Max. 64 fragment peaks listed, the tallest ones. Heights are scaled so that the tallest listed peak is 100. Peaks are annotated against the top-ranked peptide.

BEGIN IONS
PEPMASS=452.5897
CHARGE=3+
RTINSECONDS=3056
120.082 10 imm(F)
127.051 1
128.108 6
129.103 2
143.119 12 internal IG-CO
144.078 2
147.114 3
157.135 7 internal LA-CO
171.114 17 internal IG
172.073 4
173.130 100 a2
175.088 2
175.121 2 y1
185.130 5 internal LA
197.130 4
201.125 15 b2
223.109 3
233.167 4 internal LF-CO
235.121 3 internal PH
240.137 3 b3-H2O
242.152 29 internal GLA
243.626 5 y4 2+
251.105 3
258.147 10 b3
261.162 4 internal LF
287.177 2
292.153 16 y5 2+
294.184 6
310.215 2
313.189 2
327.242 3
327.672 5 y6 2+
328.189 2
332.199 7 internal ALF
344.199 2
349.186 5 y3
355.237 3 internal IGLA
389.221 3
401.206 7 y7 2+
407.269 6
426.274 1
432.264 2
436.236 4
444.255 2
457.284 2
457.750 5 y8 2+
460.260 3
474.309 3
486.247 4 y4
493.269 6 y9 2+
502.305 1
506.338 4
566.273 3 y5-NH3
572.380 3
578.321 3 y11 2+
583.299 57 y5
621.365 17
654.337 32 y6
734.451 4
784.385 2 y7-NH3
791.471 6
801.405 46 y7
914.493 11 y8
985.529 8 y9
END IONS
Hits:
1. SIGLALFAPHSSR (near certain)
Mods: none
Elemental formula: C61H98N18O17
Calculated monoisotopic mass: 1354.7357 Da
Precursor error: +8.5 ppm
Backbone bonds with an ion: 10 of 12
Taxon: Homo sapiens
Observed mass: 1354.747 Da

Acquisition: The biological source of the sample is Homo sapiens. For these spectra the fragmentation method was HCD.